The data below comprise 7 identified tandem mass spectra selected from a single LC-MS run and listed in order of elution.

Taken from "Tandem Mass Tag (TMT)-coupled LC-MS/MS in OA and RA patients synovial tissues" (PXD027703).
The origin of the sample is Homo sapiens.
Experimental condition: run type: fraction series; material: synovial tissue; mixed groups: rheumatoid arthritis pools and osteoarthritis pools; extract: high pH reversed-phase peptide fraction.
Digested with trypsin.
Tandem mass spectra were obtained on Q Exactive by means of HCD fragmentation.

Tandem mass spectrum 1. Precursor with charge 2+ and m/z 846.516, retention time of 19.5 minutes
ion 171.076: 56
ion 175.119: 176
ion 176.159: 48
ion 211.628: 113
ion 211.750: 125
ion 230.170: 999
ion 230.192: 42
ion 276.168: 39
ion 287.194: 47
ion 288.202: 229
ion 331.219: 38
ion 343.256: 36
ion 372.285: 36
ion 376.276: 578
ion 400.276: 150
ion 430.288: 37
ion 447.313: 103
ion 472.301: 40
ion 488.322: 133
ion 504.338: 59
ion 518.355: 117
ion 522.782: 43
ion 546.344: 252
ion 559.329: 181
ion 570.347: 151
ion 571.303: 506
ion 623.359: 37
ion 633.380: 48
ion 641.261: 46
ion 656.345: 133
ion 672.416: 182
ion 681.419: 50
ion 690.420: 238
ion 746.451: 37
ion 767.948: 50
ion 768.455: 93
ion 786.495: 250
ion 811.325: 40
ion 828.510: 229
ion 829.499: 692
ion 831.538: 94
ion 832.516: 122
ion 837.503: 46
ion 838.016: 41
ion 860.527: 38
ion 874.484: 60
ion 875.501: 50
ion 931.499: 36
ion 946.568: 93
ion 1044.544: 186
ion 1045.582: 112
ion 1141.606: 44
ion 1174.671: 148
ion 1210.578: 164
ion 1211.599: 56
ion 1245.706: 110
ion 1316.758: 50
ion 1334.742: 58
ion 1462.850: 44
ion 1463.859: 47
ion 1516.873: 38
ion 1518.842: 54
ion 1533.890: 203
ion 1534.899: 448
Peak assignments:
230.170 → tag ion
376.276 → y(1)+
1174.671 → b(6)+
518.355 → y(3)+
1245.706 → b(7)+
447.313 → y(2)+
946.568 → b(4)+
875.501 → y(6)+
681.419 → y(8)++
1316.758 → b(8)+
837.503 → precursor-H2O++
331.219 → b(1)+
746.451 → y(5)+
430.288 → y(2)-NH3+
623.359 → b(7)++
Peptide call: [TMT6plex]-TK[TMT6plex]EEVEAAK[TMT6plex]
Est. probability: 0.90
Share of listed intensity explained: 28%
Backbone bonds with an ion: 6 of 8
Measured neutral mass: 1691.017 Da

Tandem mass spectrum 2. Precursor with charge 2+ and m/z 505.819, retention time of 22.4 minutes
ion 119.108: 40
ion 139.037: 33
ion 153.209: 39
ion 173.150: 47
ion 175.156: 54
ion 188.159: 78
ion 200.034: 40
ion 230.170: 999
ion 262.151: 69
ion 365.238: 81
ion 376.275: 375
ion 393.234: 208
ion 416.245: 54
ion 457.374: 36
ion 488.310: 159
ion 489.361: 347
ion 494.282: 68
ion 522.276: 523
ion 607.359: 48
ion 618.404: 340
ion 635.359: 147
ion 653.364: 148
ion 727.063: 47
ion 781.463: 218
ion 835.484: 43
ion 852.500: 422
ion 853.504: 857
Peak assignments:
230.170 → tag ion
618.404 → b(4)-H2O+
488.310 → y(4)+
262.151 → y(2)+
607.359 → y(5)-H2O+
Peptide call: [TMT6plex]-VGHLLSR
Est. probability: 0.90
Share of listed intensity explained: 29%
Backbone bonds with an ion: 2 of 6
Measured neutral mass: 1009.623 Da

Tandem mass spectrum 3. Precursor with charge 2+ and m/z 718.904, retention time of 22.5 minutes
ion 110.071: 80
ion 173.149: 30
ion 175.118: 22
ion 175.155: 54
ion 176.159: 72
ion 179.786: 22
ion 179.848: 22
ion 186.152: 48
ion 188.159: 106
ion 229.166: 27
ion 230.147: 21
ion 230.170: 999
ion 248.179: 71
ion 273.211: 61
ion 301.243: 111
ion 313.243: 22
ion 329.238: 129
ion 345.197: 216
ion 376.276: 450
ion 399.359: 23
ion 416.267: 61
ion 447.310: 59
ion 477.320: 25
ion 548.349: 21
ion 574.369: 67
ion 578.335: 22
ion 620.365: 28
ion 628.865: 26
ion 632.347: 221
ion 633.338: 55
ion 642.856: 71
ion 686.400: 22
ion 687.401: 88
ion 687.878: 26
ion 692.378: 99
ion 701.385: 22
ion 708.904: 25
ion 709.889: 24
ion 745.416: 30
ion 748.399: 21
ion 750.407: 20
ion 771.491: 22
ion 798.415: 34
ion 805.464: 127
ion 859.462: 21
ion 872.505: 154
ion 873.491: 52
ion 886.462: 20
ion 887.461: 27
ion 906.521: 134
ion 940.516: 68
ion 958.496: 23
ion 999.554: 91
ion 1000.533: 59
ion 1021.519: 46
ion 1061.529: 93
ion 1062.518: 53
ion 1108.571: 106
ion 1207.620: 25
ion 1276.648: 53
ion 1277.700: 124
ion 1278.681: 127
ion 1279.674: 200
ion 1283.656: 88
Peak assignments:
230.170 → tag ion
376.276 → y(1)+
632.347 → b(4)+
329.238 → b(1)+
805.464 → y(6)+
301.243 → a(1)+
1108.571 → y(9)+
692.378 → y(5)+
1061.529 → b(9)+
416.267 → b(2)+
1021.519 → y(8)+
745.416 → b(5)+
709.889 → precursor-H2O++
Peptide call: [TMT6plex]-VSTDLGSGDK[TMT6plex]
Est. probability: 0.98
Share of listed intensity explained: 47%
Backbone bonds with an ion: 5 of 9
Measured neutral mass: 1435.793 Da

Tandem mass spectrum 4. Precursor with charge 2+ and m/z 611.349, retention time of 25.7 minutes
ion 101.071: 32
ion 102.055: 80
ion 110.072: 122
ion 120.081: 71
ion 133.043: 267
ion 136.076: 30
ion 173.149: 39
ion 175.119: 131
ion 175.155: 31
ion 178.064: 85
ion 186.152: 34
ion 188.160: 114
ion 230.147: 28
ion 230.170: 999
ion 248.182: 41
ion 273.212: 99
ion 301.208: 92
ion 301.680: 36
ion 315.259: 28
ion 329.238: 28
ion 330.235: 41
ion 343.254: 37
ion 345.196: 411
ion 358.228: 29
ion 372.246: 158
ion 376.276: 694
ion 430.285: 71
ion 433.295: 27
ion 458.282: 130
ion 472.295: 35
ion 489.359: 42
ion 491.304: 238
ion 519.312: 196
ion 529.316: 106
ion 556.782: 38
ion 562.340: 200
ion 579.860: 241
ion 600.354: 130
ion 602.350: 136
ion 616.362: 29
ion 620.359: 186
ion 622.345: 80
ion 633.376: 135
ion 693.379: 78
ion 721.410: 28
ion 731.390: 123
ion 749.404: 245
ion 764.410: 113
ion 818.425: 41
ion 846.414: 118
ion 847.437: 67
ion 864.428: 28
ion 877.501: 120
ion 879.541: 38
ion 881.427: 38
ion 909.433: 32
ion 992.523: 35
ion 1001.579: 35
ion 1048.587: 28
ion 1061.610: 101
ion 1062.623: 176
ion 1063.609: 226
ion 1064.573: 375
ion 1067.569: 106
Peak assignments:
230.170 → tag ion
376.276 → y(1)+
345.196 → b(1)+
491.304 → y(2)+
602.350 → precursor-H2O++
458.282 → b(2)+
600.354 → b(4)+
731.390 → b(5)+
877.501 → y(6)+
846.414 → b(6)+
764.410 → y(5)+
529.316 → b(3)+
622.345 → y(3)+
693.379 → y(4)+
430.285 → a(2)+
818.425 → a(6)+
Peptide call: [TMT6plex]-DLAAMDK[TMT6plex]
Est. probability: 0.99
Share of listed intensity explained: 45%
Backbone bonds with an ion: 6 of 6
Measured neutral mass: 1220.683 Da

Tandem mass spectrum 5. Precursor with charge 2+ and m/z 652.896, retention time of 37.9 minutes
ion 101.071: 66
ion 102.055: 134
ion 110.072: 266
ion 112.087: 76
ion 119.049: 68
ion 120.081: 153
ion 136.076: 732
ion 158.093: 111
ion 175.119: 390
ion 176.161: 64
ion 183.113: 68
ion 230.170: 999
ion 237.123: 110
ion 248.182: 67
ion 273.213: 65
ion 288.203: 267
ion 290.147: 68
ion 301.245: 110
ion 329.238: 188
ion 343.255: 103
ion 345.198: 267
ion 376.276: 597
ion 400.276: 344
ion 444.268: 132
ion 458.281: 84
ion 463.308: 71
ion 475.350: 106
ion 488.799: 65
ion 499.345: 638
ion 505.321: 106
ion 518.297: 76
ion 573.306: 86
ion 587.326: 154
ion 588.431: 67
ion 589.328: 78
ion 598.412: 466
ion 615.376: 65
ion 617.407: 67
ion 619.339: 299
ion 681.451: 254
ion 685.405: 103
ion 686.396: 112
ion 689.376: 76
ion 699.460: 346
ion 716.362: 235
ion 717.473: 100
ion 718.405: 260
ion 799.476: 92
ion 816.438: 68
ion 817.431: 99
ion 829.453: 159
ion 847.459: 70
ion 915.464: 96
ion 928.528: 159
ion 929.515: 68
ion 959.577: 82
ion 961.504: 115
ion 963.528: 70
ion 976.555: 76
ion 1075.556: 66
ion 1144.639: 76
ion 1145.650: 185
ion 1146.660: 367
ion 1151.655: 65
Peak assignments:
230.170 → tag ion
376.276 → y(1)+
699.460 → y(4)-H2O+
345.198 → b(1)+
716.362 → b(4)+
928.528 → b(6)+
829.453 → b(5)+
587.326 → b(3)+
102.055 → immonium E
475.350 → y(2)+
717.473 → y(4)+
458.281 → b(2)+
588.431 → y(3)+
Peptide call: [TMT6plex]-DLEELVK[TMT6plex] selected as M+1
Est. probability: 0.90
Share of listed intensity explained: 30%
Backbone bonds with an ion: 6 of 6
Measured neutral mass: 1303.777 Da (M+1 peak)

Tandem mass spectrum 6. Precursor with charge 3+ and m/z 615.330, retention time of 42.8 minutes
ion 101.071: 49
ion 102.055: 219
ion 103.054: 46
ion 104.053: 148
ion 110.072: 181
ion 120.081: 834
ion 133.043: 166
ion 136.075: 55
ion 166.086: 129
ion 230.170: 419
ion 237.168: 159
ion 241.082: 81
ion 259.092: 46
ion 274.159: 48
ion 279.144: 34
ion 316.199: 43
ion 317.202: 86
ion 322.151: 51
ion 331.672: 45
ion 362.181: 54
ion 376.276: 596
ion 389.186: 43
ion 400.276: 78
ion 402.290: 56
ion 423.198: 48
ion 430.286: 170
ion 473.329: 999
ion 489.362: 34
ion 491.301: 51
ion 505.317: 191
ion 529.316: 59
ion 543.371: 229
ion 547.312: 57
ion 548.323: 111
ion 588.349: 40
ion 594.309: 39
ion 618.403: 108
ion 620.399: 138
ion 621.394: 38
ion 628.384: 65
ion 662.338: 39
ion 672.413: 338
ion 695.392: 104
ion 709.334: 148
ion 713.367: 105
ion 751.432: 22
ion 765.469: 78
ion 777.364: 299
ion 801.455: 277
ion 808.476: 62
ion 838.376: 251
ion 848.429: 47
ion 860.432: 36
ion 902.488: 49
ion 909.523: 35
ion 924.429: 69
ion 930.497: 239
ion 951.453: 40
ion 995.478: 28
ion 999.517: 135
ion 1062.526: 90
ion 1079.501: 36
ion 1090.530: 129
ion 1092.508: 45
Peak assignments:
120.081 → immonium F
376.276 → y(1)+
230.170 → tag ion
838.376 → b(5)+
102.055 → immonium E
505.317 → y(2)+
709.334 → b(4)+
618.403 → y(3)+
317.202 → b(1)+
765.469 → y(4)+
136.075 → immonium Y
101.071 → immonium Q
951.453 → b(6)+
594.309 → b(3)+
Peptide call: [TMT6plex]-SYNDELQFLEK[TMT6plex]
Est. probability: 0.99
Share of listed intensity explained: 36%
Backbone bonds with an ion: 9 of 10
Measured neutral mass: 1842.968 Da

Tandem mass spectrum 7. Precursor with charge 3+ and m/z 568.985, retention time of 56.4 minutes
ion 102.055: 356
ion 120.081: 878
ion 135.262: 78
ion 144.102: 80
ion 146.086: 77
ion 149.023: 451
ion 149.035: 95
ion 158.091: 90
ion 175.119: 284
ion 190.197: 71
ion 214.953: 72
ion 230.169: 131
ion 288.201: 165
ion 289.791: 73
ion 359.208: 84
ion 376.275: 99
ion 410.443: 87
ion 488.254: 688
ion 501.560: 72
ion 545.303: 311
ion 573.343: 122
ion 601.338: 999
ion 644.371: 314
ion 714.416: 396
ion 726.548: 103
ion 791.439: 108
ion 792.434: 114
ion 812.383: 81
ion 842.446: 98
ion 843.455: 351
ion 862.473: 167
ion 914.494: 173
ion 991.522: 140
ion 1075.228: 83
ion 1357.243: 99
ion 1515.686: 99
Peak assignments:
601.338 → b(3)+
120.081 → immonium F
488.254 → b(2)+
714.416 → b(4)+
102.055 → immonium E
843.455 → b(5)+
644.371 → y(5)+
545.303 → y(4)+
175.119 → y(1)+
914.494 → b(6)+
862.473 → y(7)+
288.201 → y(2)+
991.522 → y(8)+
230.169 → tag ion
573.343 → a(3)+
791.439 → y(6)+
158.091 → y(1)-NH3+
359.208 → b(1)+
Peptide call: [TMT6plex]-EEIIEAFVQELR
Est. probability: 0.99
Share of listed intensity explained: 75%
Backbone bonds with an ion: 10 of 11
Measured neutral mass: 1703.933 Da